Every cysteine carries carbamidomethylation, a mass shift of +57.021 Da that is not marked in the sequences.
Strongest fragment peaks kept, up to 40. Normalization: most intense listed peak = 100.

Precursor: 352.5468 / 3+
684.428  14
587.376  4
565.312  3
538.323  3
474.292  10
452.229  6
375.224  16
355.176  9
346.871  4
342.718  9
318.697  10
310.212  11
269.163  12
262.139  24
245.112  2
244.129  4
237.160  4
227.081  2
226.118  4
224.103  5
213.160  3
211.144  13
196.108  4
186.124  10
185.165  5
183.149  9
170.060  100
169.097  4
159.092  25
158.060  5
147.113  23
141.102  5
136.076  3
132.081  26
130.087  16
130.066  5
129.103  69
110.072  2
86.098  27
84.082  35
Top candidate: WGKPLVIDK
Assignment confidence: confident
Monoisotopic mass: 1054.6175 Da
Precursor mass error: +1.0 ppm
Explained intensity: 57%
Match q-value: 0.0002
From protein: Acyl-CoA dehydrogenase family member 11 (ACAD11, Q709F0)
Location: 415-423
Taxon: Homo sapiens
Residues whose order the peaks leave open: W1-K3
Peak annotations:
y1+: 147.11
y2+: 262.14
y3+: 375.22
y4+: 474.29
y5+: 587.38
y6+: 684.43
y6++: 342.72
y1-H2O+: 129.10
y1-NH3+: 130.09
y2-H2O+: 244.13
y2-NH3+: 245.11
b3-NH3+: 355.18
b4-NH3+: 452.23
b5-NH3+: 565.31
precursor-NH3+++: 346.87
internal PLV: 310.21
internal PLVID: 538.32
imm(K-NH3): 84.08
imm(L/I): 86.10
imm(W): 159.09

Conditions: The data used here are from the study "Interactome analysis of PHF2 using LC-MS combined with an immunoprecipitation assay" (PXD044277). The sample was obtained from Homo sapiens. Sample conditions: strain: HepG2; material: cells; genotype: overexpression of Flag/SBP-tagged PHF2; extract: streptavidin affinity pull-down; treatment: bait: Flag/SBP-PHF2. The protease used was trypsin. Instrument used: Q Exactive. Fragmentation used: HCD.